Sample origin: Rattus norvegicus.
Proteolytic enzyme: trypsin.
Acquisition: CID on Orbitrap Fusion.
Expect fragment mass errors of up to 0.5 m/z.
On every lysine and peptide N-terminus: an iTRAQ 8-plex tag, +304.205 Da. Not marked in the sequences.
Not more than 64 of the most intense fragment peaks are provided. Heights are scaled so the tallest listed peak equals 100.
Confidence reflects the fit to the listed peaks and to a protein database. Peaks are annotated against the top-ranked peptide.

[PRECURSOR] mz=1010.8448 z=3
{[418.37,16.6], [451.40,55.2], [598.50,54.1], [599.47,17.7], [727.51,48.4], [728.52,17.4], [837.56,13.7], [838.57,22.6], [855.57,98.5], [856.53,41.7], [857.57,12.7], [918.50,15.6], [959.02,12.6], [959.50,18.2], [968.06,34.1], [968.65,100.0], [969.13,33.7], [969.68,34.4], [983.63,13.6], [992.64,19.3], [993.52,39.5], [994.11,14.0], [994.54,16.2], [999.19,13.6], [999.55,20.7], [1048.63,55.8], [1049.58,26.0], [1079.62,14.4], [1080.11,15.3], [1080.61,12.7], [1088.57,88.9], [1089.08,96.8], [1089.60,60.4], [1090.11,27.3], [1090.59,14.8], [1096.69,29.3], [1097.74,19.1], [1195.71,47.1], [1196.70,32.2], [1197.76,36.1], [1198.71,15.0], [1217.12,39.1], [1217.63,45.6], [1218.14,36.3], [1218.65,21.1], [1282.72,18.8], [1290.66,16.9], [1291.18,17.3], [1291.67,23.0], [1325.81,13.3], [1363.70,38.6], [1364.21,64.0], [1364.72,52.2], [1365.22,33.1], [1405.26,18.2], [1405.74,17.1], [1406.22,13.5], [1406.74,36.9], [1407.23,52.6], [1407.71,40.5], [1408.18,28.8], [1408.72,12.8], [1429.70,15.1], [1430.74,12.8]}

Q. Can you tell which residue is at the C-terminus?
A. Lysine (K).

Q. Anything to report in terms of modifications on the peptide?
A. Yes. Reportable: oxidation on M11.

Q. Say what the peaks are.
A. y1 +K (451.40); y2 +F (598.50); y3 +E (727.51); y4 +Q (855.57); y5 +I (968.65); y6 +Q (1096.69); y7 +T (1197.76); y8 +Q (1325.81); y12++ (918.50); b1 +L (418.37); b8 (1048.63); b9 +F (1195.71); b10 +S (1282.72); b11 +M[Oxidation] (1429.70); b15++ (968.06); b17++ +QI (1088.57); b19++ +QE (1217.12); b20++ +F (1290.66); y4-H2O (837.56); y4-NH3 (838.57); b15-H2O++ (959.02); b17-H2O++ or y6-NH3 (1079.62); y2 M+1 (599.47); y3 M+1 (728.52); y4 M+1 (856.53); b8 M+1 (1049.58); y6 M+1 (1097.74); b9 M+1 (1196.70); y7 M+1 (1198.71); b11 M+1 (1430.74)

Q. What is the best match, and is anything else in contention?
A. LEGGSSNVFSM[Oxidation]FEQTQIQEFK
Match probability: 99%

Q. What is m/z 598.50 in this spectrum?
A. Assignment for m/z 598.50: y2, i.e. the last 2 residues (FK), charge 1+.